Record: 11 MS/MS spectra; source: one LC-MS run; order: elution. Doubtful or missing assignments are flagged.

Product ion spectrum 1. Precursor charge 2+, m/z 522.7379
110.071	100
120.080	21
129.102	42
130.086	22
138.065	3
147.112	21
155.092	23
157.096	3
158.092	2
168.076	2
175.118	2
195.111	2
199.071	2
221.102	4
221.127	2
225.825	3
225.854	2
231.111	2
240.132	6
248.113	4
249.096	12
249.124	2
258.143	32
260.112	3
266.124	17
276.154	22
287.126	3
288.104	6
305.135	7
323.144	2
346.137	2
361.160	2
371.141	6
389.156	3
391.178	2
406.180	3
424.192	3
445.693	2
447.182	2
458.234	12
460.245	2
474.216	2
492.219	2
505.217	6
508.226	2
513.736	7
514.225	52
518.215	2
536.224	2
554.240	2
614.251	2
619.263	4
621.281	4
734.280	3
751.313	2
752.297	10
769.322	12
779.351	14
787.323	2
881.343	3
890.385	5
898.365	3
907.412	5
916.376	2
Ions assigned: [(147.112, "y1 +K"), (276.154, "y2 +E"), (391.178, "y3 +D"), (474.216, "y4 +T[Dehydrated]"), (621.281, "y5 +F"), (779.351, "y7 +GT"), (907.412, "y8 +Q"), (266.124, "b2 +HQ"), (323.144, "b3 +G"), (424.192, "b4 +T"), (769.322, "b7 +FT[Dehydrated]D"), (898.365, "b8 +E"), (129.102, "y1-H2O"), (130.086, "y1-NH3"), (258.143, "y2-H2O"), (890.385, "y8-NH3"), (445.693, "y8-NH3 2+"), (248.113, "b2-H2O"), (249.096, "b2-NH3"), (305.135, "b3-H2O"), (406.180, "b4-H2O"), (554.240, "b5-NH3"), (751.313, "b7-H2O"), (752.297, "b7-NH3"), (881.343, "b8-NH3"), (513.736, "p-H2O 2+"), (514.225, "p-NH3 2+"), (199.071, "int T[Dehydrated]D"), (221.127, "int TF-CO"), (231.111, "int FT[Dehydrated]"), (249.124, "int TF"), (346.137, "int FT[Dehydrated]D"), (447.182, "int TFT[Dehydrated]D"), (110.071, "H immonium"), (120.080, "F immonium")]
Ranking:
1. HQGTFT[Dehydrated]DEK (likely, 75%)
2. HQGTFTD[Dehydrated]EK (unlikely, 10%)
Neutral mass: 1043.461 Da

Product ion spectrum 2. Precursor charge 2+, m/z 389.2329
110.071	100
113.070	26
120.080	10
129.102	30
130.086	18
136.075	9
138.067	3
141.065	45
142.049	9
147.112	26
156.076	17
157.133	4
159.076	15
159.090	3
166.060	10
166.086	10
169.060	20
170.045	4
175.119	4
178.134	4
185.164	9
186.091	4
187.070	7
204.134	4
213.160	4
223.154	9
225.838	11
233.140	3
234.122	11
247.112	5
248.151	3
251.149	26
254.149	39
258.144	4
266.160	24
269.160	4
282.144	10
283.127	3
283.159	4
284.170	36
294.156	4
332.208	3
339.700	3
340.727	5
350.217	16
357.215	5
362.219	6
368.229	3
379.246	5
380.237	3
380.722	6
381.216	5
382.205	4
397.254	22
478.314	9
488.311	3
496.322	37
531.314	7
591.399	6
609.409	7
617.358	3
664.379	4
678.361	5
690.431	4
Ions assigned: [(147.112, "y1 +K"), (284.170, "y2 +H"), (397.254, "y3 +L"), (496.322, "y4 +V"), (609.409, "y5 +L"), (340.727, "y6 2+ +A"), (169.060, "b2 +D[Dehydrated]A"), (282.144, "b3 +L"), (129.102, "y1-H2O"), (130.086, "y1-NH3"), (266.160, "y2-H2O"), (379.246, "y3-H2O"), (478.314, "y4-H2O"), (332.208, "y6-NH3 2+"), (141.065, "a2"), (254.149, "a3"), (380.722, "p-NH3 2+"), (185.164, "int LV-CO"), (213.160, "int LV"), (223.154, "int LH-CO"), (251.149, "int LH"), (350.217, "int VLH"), (110.071, "H immonium")]
Ranking:
1. D[Dehydrated]ALVLHK (probable, 90%)
Mods: dehydration on D1 | Neutral mass: 776.451 Da

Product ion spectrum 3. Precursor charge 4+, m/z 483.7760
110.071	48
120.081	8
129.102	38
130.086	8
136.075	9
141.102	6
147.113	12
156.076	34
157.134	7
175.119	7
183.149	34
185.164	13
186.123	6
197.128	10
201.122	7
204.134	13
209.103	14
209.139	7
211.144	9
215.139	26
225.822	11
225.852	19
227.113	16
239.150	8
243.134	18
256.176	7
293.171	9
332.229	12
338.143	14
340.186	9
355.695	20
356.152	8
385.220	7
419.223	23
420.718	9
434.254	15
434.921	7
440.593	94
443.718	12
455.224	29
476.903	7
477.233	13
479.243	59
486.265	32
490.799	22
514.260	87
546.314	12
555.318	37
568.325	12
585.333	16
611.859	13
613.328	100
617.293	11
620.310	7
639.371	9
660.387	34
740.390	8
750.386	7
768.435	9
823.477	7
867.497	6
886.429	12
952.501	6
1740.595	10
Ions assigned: [(147.113, "y1 +K"), (332.229, "y2 +K[Carbamidomethyl]"), (768.435, "y6"), (867.497, "y7 +V"), (434.254, "y7 2+"), (490.799, "y8 2+ +L"), (555.318, "y9 2+ +E"), (611.859, "y10 2+ +L"), (660.387, "y11 2+ +P"), (440.593, "y11 3+"), (256.176, "b2 +VR"), (385.220, "b3 +E"), (514.260, "b4 +E"), (613.328, "b5 +V"), (355.695, "b6 2+ +P"), (823.477, "b7 +L"), (952.501, "b8 +E"), (129.102, "y1-H2O"), (130.086, "y1-NH3"), (546.314, "y9-H2O 2+"), (239.150, "b2-NH3"), (120.081, "b2-NH3 2+"), (486.265, "a4"), (585.333, "a5"), (183.149, "int PL-CO"), (197.128, "int VP"), (209.103, "int AH"), (211.144, "int PL"), (215.139, "int LE-CO"), (243.134, "int LE"), (338.143, "int EAH"), (340.186, "int PLE"), (110.071, "H immonium")]
Ranking:
1. VREEVPLELVEAHVK[Carbamidomethyl]K (likely, 70%)
Neutral mass: 1931.075 Da

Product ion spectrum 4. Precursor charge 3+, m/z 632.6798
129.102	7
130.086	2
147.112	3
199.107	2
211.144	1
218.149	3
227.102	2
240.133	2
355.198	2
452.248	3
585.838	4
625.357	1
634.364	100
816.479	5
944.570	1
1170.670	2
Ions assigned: no assignments
Ranking: unidentified
Neutral mass: 1895.018 Da

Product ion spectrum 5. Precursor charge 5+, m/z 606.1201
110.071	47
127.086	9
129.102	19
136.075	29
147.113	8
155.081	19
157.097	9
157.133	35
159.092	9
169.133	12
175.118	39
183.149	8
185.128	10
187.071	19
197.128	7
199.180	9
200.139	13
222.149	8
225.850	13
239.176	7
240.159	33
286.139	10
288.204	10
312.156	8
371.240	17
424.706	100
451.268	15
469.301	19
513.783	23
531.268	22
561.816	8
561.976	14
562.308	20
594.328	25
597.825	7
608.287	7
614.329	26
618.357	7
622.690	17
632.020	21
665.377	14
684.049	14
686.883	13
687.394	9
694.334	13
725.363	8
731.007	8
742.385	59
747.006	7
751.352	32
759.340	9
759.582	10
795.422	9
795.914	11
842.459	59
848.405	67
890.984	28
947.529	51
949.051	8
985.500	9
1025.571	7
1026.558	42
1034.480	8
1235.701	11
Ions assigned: [(175.118, "y1 +R"), (371.240, "y3 +PV"), (531.268, "y4 +C[Carbamidomethyl]"), (694.334, "y5 +Y"), (751.352, "y6 +G"), (848.405, "y7 +P"), (424.706, "y7 2+"), (561.816, "b11 2+"), (1235.701, "b12 +L"), (618.357, "b12 2+"), (686.883, "b13 2+ +H"), (842.459, "b16 2+ +PVD"), (561.976, "b16 3+"), (890.984, "b17 2+ +P"), (594.328, "b17 3+"), (947.529, "b18 2+ +I"), (632.020, "b18 3+"), (1025.571, "b20 2+ +VG"), (684.049, "b20 3+"), (127.086, "int PG-CO"), (129.102, "int VG-CO"), (155.081, "int PG"), (157.097, "int VG"), (169.133, "int PV-CO"), (187.071, "int GE"), (197.128, "int PV"), (286.139, "int VGE"), (312.156, "int PVD"), (110.071, "H immonium"), (136.075, "Y immonium"), (562.308, "b16 3+ iso1")]
Ranking:
1. RKPD[Dehydrated]GTTTLGLLHPVDPIVGEPGYC[Carbamidomethyl]PVR (unlikely, 25%)
2. RKPDGTTT[Dehydrated]LGLLHPVDPIVGEPGYC[Carbamidomethyl]PVR (unlikely, 20%)
3. RKPDGT[Dehydrated]TTLGLLHPVDPIVGEPGYC[Carbamidomethyl]PVR (unlikely, 20%)
4. RKPDGTT[Dehydrated]TLGLLHPVDPIVGEPGYC[Carbamidomethyl]PVR (unlikely, 20%)
Neutral mass: 3025.564 Da

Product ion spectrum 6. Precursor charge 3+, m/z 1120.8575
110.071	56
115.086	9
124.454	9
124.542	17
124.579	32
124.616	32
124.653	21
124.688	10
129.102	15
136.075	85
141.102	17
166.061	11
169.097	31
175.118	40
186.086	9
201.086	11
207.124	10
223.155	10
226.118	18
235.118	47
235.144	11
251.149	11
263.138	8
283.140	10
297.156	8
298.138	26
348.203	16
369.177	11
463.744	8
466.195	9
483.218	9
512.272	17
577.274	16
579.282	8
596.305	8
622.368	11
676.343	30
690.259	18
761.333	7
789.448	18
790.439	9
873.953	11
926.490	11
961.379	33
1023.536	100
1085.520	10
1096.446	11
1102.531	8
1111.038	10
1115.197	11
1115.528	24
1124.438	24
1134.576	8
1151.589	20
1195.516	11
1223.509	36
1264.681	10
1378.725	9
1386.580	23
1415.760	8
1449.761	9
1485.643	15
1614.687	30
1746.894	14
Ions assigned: [(175.118, "y1 +R"), (577.274, "y4 +C[Carbamidomethyl]IE"), (676.343, "y5 +V"), (926.490, "y7 +HI"), (463.744, "y7 2+"), (1023.536, "y8 +P"), (512.272, "y8 2+"), (1151.589, "y9 +Q"), (1264.681, "y10 +L"), (1378.725, "y11 +N"), (1449.761, "y12 +A"), (1746.894, "y15 +PAE"), (873.953, "y15 2+"), (690.259, "b5"), (961.379, "b8 +VGD"), (1124.438, "b9 +Y"), (1223.509, "b10 +V"), (1386.580, "b11 +Y"), (1485.643, "b12 +V"), (1614.687, "b13 +E"), (1134.576, "y9-NH3"), (1096.446, "a9"), (1195.516, "a10"), (1115.197, "p-NH3 3+"), (141.102, "int PA-CO"), (169.097, "int PA"), (186.086, "int AN"), (201.086, "int AE"), (207.124, "int PH-CO"), (223.155, "int HI-CO"), (226.118, "int QP"), (235.118, "int PH"), (235.144, "int YV-CO"), (251.149, "int HI"), (263.138, "int YV"), (298.138, "int EPA"), (348.203, "int PHI"), (369.177, "int PAEA"), (483.218, "int PAEAN"), (596.305, "int PAEANL"), (110.071, "H immonium"), (136.075, "Y immonium"), (1115.528, "p-NH3 3+ iso1")]
Ranking:
1. NSMYH[Carbamidomethyl]VGDYVYVEPAEANLQPHIVC[Carbamidomethyl]IER (possible, 45%)
2. NSM[Carbamidomethyl]YHVGDYVYVEPAEANLQPHIVC[Carbamidomethyl]IER (unlikely, 25%)
Neutral mass: 3359.551 Da

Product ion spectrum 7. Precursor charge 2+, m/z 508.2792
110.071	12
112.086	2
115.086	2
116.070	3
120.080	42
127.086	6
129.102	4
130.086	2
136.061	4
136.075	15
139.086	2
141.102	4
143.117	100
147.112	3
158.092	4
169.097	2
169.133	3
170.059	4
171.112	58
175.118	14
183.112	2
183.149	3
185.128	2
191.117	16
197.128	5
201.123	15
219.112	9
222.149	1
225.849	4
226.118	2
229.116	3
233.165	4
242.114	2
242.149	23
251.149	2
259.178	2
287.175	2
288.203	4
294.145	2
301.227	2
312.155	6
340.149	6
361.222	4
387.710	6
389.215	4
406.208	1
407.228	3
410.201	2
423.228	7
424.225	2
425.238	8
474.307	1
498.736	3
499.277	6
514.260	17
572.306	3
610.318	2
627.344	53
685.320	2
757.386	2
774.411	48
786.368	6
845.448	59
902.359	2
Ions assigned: [(175.118, "y1 +R"), (288.203, "y2 +L"), (514.260, "y4 +D[Dehydrated]E"), (627.344, "y5 +L"), (774.411, "y6 +F"), (387.710, "y6 2+"), (845.448, "y7 +A"), (423.228, "y7 2+"), (171.112, "b2 +GL"), (242.149, "b3 +A"), (389.215, "b4 +F"), (158.092, "y1-NH3"), (610.318, "y5-NH3"), (757.386, "y6-NH3"), (143.117, "a2"), (361.222, "a4"), (499.277, "p-H2O 2+"), (185.128, "int LA"), (191.117, "int AF-CO"), (219.112, "int AF"), (340.149, "int LD[Dehydrated]E"), (112.086, "R-NH3 immonium"), (120.080, "F immonium")]
Ranking:
1. GLAFLD[Dehydrated]ELR (possible, 60%)
2. GLAFLDE[Dehydrated]LR (unlikely, 25%)
Neutral mass: 1014.544 Da

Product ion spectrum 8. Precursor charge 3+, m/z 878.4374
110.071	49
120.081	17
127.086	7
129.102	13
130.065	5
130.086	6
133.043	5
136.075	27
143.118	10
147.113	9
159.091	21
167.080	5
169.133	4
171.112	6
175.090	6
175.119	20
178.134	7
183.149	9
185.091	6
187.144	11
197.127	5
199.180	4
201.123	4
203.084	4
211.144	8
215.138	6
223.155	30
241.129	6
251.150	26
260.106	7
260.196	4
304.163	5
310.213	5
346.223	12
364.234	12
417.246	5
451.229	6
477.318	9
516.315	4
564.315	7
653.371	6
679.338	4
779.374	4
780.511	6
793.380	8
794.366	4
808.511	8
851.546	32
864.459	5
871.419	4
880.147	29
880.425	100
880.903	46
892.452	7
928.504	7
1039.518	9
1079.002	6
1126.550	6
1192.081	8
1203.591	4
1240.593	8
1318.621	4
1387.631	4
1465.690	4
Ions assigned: [(175.119, "y1 +R"), (304.163, "y2 +E"), (417.246, "y3 +I"), (516.315, "y4 +V"), (653.371, "y5 +H"), (1203.591, "y9"), (1318.621, "y10 +D"), (1465.690, "y11 +F"), (1079.002, "y17 2+"), (1192.081, "y19 2+ +II"), (251.150, "b2 +HI"), (364.234, "b3 +I"), (477.318, "b4 +I"), (1126.550, "y18-H2O 2+"), (346.223, "b3-H2O"), (223.155, "a2"), (110.071, "H immonium"), (120.081, "F immonium"), (133.043, "C(cam) immonium"), (136.075, "Y immonium"), (159.091, "W immonium")]
Ranking:
1. HIIIPSYASWFDYNC[Carbamidomethyl]IHVIER (probable, 90%)
Mods: carbamidomethylation on C15 | Neutral mass: 2632.290 Da

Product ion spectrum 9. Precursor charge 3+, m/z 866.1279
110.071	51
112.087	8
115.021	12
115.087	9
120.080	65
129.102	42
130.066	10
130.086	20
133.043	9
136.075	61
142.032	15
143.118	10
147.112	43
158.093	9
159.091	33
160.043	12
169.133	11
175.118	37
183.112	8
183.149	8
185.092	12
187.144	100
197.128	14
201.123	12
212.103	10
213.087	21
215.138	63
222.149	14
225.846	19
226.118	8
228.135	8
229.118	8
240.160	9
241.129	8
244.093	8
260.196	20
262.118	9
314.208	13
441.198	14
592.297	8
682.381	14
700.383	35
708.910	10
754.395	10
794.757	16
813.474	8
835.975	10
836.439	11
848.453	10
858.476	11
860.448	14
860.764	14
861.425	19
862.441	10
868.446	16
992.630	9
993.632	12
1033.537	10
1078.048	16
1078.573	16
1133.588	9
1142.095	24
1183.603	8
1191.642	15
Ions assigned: [(147.112, "y1 +K"), (260.196, "y2 +L"), (700.383, "y6"), (813.474, "y7 +I"), (835.975, "y14 2+"), (1078.048, "y18 2+"), (1142.095, "y19 2+ +Q"), (1191.642, "y20 2+ +V"), (794.757, "y20 3+"), (215.138, "b2 +TL"), (314.208, "b3 +V"), (1183.603, "b10"), (592.297, "b10 2+"), (754.395, "b13 2+ +PNI"), (129.102, "y1-H2O"), (130.086, "y1-NH3"), (682.381, "y6-H2O"), (1133.588, "y19-NH3 2+"), (197.128, "b2-H2O"), (187.144, "a2"), (860.448, "p-NH3 3+"), (185.092, "int PD-CO"), (201.123, "int DI-CO"), (212.103, "int PN"), (213.087, "int PD"), (228.135, "int VQ"), (229.118, "int DI"), (441.198, "int PDID"), (112.087, "R-NH3 immonium"), (133.043, "C(cam) immonium"), (136.075, "Y immonium")]
Ranking:
1. TLVQN[Ammonia-loss]NC[Carbamidomethyl]LTRPNIYLIPDIDLK (unlikely, 20%)
2. TLVQNN[Ammonia-loss]C[Carbamidomethyl]LTRPNIYLIPDIDLK (unlikely, 20%)
Neutral mass: 2595.362 Da

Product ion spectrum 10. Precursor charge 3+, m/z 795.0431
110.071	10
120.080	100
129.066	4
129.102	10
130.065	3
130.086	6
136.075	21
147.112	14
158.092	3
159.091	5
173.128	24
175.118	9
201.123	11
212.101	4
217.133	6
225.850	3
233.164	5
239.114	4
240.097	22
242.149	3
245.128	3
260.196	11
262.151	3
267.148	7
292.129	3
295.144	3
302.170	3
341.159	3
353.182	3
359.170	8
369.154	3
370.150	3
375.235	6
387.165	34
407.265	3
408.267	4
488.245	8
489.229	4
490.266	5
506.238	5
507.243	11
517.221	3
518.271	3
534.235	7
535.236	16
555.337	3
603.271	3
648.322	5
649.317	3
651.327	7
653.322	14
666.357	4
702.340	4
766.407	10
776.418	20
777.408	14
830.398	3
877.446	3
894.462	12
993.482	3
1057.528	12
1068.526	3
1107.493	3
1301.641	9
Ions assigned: [(175.118, "y1 +R"), (375.235, "y3 +TV"), (653.322, "y5 +YD"), (766.407, "y6 +L"), (894.462, "y7 +Q"), (1057.528, "y8 +Y"), (1301.641, "y10 +PF"), (651.327, "y10 2+"), (201.123, "b2 +SI"), (302.170, "b3 +T"), (158.092, "y1-NH3"), (877.446, "y7-NH3"), (173.128, "a2"), (212.101, "int NP"), (217.133, "int PF-CO"), (242.149, "int QL"), (245.128, "int PF"), (292.129, "int YQ"), (359.170, "int NPF"), (120.080, "F immonium"), (136.075, "Y immonium")]
Ranking:
1. SITSFMDVSNPFYQLYDTVR (confident, 99%)
Mods: none | Neutral mass: 2382.107 Da

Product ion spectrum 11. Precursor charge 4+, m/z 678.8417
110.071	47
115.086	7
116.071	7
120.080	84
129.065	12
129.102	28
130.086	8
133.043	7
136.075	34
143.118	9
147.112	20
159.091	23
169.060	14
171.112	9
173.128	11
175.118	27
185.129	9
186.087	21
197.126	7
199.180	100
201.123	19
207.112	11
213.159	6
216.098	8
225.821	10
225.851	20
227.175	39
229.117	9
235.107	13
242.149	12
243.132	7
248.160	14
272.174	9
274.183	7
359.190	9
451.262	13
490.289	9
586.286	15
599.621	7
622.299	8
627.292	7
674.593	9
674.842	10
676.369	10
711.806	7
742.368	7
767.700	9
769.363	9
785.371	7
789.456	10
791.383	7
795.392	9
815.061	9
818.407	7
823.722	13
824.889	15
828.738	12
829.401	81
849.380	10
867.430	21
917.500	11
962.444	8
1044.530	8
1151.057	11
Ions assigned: [(147.112, "y1 +K"), (248.160, "y2 +T"), (490.289, "y4 +LE"), (676.369, "y5 +W"), (789.456, "y6 +L"), (917.500, "y7 +Q"), (1151.057, "y19 2+"), (767.700, "y19 3+"), (829.401, "y21 3+ +GQ"), (622.299, "y21 4+"), (227.175, "b2 +LL"), (742.368, "b7"), (824.889, "b15 2+"), (962.444, "b17 2+ +FQ"), (129.102, "y1-H2O"), (130.086, "y1-NH3"), (116.071, "y2-NH3 2+"), (359.190, "y3-H2O"), (199.180, "a2"), (674.593, "p-NH3 4+"), (143.118, "int LG-CO"), (171.112, "int LG"), (185.129, "int LA"), (186.087, "int GQ"), (216.098, "int QS"), (242.149, "int QL"), (243.132, "int EL"), (120.080, "F immonium"), (159.091, "W immonium"), (674.842, "p-NH3 4+ iso1")]
Ranking:
1. LLGQSQDNEKELAALFQLWLETK plus a calcium ion in place of two protons (+37.947 Da), site not determined (possible, 40%)
Neutral mass: 2711.338 Da

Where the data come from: Sample organism: Homo sapiens. PBAF (expressed in Expi293F cells) mixed 1:1 with acetylated nucleosome plus ADP-BeF3, cross-linked with DSS, acetone precipitated, reduced, alkylated, trypsin digested, C18 desalted; EASY-nLC, Q Exactive DDA, pLink2 analysis. Sample conditions: strain: Expi293F; material: purified recombinant PBAF complex bound to acetylated nucleosome; treatment: DSS cross-linking with ADP-BeF3. Digestion: trypsin. Instrument: Q Exactive; fragmentation: HCD.